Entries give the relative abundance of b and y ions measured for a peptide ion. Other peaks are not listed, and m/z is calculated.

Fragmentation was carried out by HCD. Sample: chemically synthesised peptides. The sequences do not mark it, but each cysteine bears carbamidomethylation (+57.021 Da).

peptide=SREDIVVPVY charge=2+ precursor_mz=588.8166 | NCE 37
182.081, 16 [y1]
244.140, 2 [b2]
281.150, 11 [y2]
350.685, 2 [b6 2+]
373.183, 1 [b3]
378.202, 25 [y3]
477.271, 1 [y4]
488.210, 36 [b4]
601.294, 44 [b5]
700.362, 100 [b6]
799.431, 93 [b7]
896.484, 3 [b8]
995.552, 5 [b9]

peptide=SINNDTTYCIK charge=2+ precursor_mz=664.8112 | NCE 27
147.113, 22 [y1]
201.123, 61 [b2]
260.197, 14 [y2]
315.166, 17 [b3]
420.228, 38 [y3]
429.209, 5 [b4]
507.732, 3 [y8 2+]
544.236, 8 [b5]
564.753, 23 [y9 2+]
583.291, 35 [y4]
621.295, 3 [y10 2+]
645.284, 2 [b6]
684.339, 41 [y5]
785.386, 59 [y6]
900.413, 47 [y7]
1014.456, 44 [y8]
1128.499, 100 [y9]

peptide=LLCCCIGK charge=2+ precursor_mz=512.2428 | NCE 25
147.113, 2 [y1]
204.134, 10 [y2]
227.175, 25 [b2]
317.218, 2 [y3]
387.206, 5 [b3]
399.159, 30 [y6 2+]
455.701, 18 [y7 2+]
477.249, 3 [y4]
637.280, 17 [y5]
707.267, 2 [b5]
797.310, 100 [y6]
820.351, 2 [b6]
910.394, 15 [y7]

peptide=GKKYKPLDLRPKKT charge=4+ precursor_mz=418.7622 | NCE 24
120.066, 6 [y1]
186.124, 7 [b2]
248.160, 2 [y2]
303.192, 16 [b5 2+]
314.219, 2 [b3]
351.719, 1 [b6 2+]
356.557, 17 [y9 3+]
371.750, 100 [y6 2+]
400.580, 2 [b10 3+]
408.261, 5 [b7 2+]
429.264, 4 [y7 2+]
453.610, 1 [y11 3+]
465.774, 77 [b8 2+]
475.629, 4 [b12 3+]
477.282, 5 [b4]
485.806, 4 [y8 2+]
496.308, 17 [y12 3+]
518.328, 18 [b13 3+]
534.332, 21 [y9 2+]
605.377, 4 [b5]

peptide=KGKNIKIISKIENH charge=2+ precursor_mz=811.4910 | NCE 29
156.077, 100 [y1]
186.124, 10 [b2]
270.120, 55 [y2]
314.219, 18 [b3]
399.162, 32 [y3]
512.246, 15 [y4]
541.346, 32 [b5]
640.341, 12 [y5]
669.441, 29 [b6]
676.935, 22 [b12 2+]
727.373, 31 [y6]
733.956, 71 [b13 2+]
747.444, 30 [y13 2+]
782.525, 39 [b7]
840.457, 45 [y7]
895.609, 36 [b8]
953.541, 41 [y8]
1081.636, 44 [y9]
1110.736, 20 [b10]
1223.820, 23 [b11]
1308.763, 10 [y11]
1352.862, 39 [b12]
1466.905, 41 [b13]

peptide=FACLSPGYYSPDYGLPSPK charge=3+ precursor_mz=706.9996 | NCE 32
147.113, 27 [y1]
219.113, 38 [b2]
244.166, 31 [y2]
331.198, 6 [y3]
379.143, 79 [b3]
428.250, 56 [y4]
487.253, 33 [y9 2+]
492.228, 12 [b4]
530.769, 6 [y10 2+]
541.334, 6 [y5]
579.260, 29 [b5]
598.356, 31 [y6]
676.312, 2 [b6]
733.334, 54 [b7]
761.419, 42 [y7]
770.870, 10 [y14 2+]
814.386, 6 [y15 2+]
876.446, 23 [y8]
896.397, 73 [b8]
973.499, 100 [y9]
1059.460, 15 [b9]
1060.531, 48 [y10]
1146.492, 4 [b10]
1223.594, 21 [y11]
1540.732, 4 [y14]

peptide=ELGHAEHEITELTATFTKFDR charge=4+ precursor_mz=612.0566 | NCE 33
175.119, 63 [y1]
243.134, 22 [b2]
283.158, 4 [y4 2+]
290.146, 9 [y2]
300.155, 3 [b3]
333.682, 14 [y5 2+]
387.680, 34 [b7 2+]
407.216, 26 [y6 2+]
437.214, 62 [y3]
452.201, 39 [b8 2+]
457.740, 25 [y7 2+]
477.249, 6 [y12 3+]
493.259, 20 [y8 2+]
508.251, 5 [b5]
508.743, 11 [b9 2+]
543.783, 45 [y9 2+]
559.267, 17 [b10 2+]
565.309, 59 [y4]
600.325, 38 [y10 2+]
603.644, 6 [y15 3+]
623.789, 29 [b11 2+]
637.294, 12 [b6]
664.846, 19 [y11 2+]
666.357, 100 [y5]
670.337, 8 [y17 3+]
680.331, 9 [b12 2+]
715.370, 73 [y12 2+]
716.024, 6 [y18 3+]
735.031, 19 [y19 3+]
771.912, 16 [y13 2+]
774.353, 23 [b7]
813.425, 66 [y6]
836.433, 4 [y14 2+]
903.396, 13 [b8]
914.473, 62 [y7]
969.484, 4 [y16 2+]
985.510, 44 [y8]
1016.480, 9 [b9]
1086.558, 48 [y9]
1199.642, 14 [y10]
1246.570, 4 [b11]
1328.684, 7 [y11]

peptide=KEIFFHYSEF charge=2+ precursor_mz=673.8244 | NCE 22
166.086, 10 [y1]
258.145, 6 [b2]
295.129, 7 [y2]
371.229, 13 [b3]
382.161, 10 [y3]
401.716, 6 [b6 2+]
483.248, 8 [b7 2+]
518.297, 9 [b4]
526.764, 16 [b8 2+]
545.224, 12 [y4]
591.285, 100 [b9 2+]
682.283, 25 [y5]
802.425, 26 [b6]
829.352, 13 [y6]
965.488, 19 [b7]
976.420, 18 [y7]
1052.520, 12 [b8]
1089.504, 20 [y8]
1181.563, 7 [b9]
1218.547, 23 [y9]

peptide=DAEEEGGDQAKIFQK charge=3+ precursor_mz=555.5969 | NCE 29
147.113, 13 [y1]
187.071, 62 [b2]
275.171, 8 [y2]
316.114, 22 [b3]
367.732, 1 [y6 2+]
422.240, 18 [y3]
431.761, 5 [y7 2+]
445.157, 7 [b4]
489.274, 4 [y8 2+]
517.785, 14 [y9 2+]
535.324, 12 [y4]
546.296, 100 [y10 2+]
574.199, 2 [b5]
610.817, 72 [y11 2+]
663.419, 8 [y5]
675.338, 74 [y12 2+]
734.456, 8 [y6]
739.860, 69 [y13 2+]
862.515, 5 [y7]
977.541, 1 [y8]
1034.563, 3 [y9]
1091.584, 7 [y10]
1220.627, 2 [y11]

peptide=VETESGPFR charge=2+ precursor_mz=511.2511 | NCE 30
175.119, 10 [y1]
229.118, 54 [b2]
330.166, 6 [b3]
397.196, 3 [y7 2+]
419.240, 7 [y3]
459.209, 1 [b4]
476.262, 19 [y4]
563.294, 45 [y5]
692.336, 21 [y6]
793.384, 100 [y7]
922.427, 18 [y8]

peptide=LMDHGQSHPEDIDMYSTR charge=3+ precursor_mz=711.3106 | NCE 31
175.119, 22 [y1]
245.132, 12 [b2]
276.167, 6 [y2]
360.159, 7 [b3]
363.199, 14 [y3]
453.698, 16 [b8 2+]
497.218, 12 [b4]
526.262, 23 [y4]
554.239, 7 [b5]
566.746, 10 [b10 2+]
613.772, 100 [y10 2+]
624.259, 32 [b11 2+]
657.302, 63 [y5]
680.801, 2 [b12 2+]
682.298, 25 [b6]
725.817, 6 [y12 2+]
738.315, 17 [b13 2+]
769.330, 21 [b7]
772.329, 53 [y6]
789.846, 4 [y13 2+]
803.835, 2 [b14 2+]
818.357, 49 [y14 2+]
885.413, 38 [y7]
886.886, 40 [y15 2+]
906.389, 28 [b8]
944.400, 38 [y16 2+]
1000.440, 64 [y8]
1009.920, 9 [y17 2+]
1129.483, 37 [y9]
1226.536, 96 [y10]
1363.595, 4 [y11]
1450.627, 5 [y12]
1635.707, 2 [y14]

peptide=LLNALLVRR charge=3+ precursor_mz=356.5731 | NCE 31
175.119, 26 [y1]
227.175, 6 [b2]
272.190, 3 [y4 2+]
328.732, 6 [y5 2+]
331.220, 1 [y2]
364.250, 15 [y6 2+]
412.255, 5 [b4]
421.272, 100 [y7 2+]
430.288, 5 [y3]
477.814, 69 [y8 2+]
543.373, 8 [y4]
656.457, 4 [y5]
727.494, 2 [y6]

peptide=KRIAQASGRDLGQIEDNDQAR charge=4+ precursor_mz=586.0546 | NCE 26
175.119, 3 [y1]
246.156, 3 [y2]
302.146, 1 [y5 2+]
334.714, 1 [b6 2+]
359.659, 2 [y6 2+]
374.215, 6 [y3]
424.181, 4 [y7 2+]
461.260, 33 [b13 3+]
480.723, 5 [y8 2+]
489.242, 7 [y4]
498.955, 8 [b14 3+]
541.969, 11 [b15 3+]
542.305, 11 [b10 2+]
580.311, 7 [b16 3+]
598.847, 2 [b11 2+]
603.284, 12 [y5]
618.326, 1 [b17 3+]
627.357, 11 [b12 2+]
656.668, 2 [b18 3+]
691.387, 100 [b13 2+]
718.311, 34 [y6]
747.929, 25 [b14 2+]
793.880, 1 [y14 2+]
812.450, 7 [b15 2+]
837.396, 3 [y15 2+]
847.354, 24 [y7]
869.963, 3 [b16 2+]
872.914, 2 [y16 2+]
960.438, 4 [y8]

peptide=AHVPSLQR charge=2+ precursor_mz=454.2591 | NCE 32
175.119, 5 [y1]
209.103, 80 [b2]
308.172, 28 [b3]
418.741, 2 [y7 2+]
503.294, 2 [y4]
600.346, 100 [y5]
699.415, 31 [y6]